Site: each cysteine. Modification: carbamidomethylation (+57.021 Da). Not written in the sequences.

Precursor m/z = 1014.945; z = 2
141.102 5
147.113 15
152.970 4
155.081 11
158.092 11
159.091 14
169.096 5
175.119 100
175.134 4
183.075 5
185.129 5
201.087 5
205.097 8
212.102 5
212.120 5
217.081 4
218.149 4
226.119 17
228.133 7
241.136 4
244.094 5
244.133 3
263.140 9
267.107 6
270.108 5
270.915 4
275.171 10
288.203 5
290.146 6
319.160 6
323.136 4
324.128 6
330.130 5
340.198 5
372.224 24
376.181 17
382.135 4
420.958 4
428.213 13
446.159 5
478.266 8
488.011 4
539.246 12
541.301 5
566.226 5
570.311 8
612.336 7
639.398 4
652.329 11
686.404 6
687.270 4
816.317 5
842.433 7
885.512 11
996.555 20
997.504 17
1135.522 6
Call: FTDEHGEVCPANWNPGAK
Reliability: fair
Could also be: none close
Precursor neutral mass: 2027.875 Da
Peak annotations:
y1 147.113
imm W 159.091
y2 218.149
y3 275.171
y4 372.224
b6 687.270
b7 816.317

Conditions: Sample: Chlamydomonas reinhardtii. Experimental condition: strain: M32; genotype: wild type; material: isolated cilia. Digestion: trypsin. MS2 spectra: HCD, acquired on Q Exactive HF.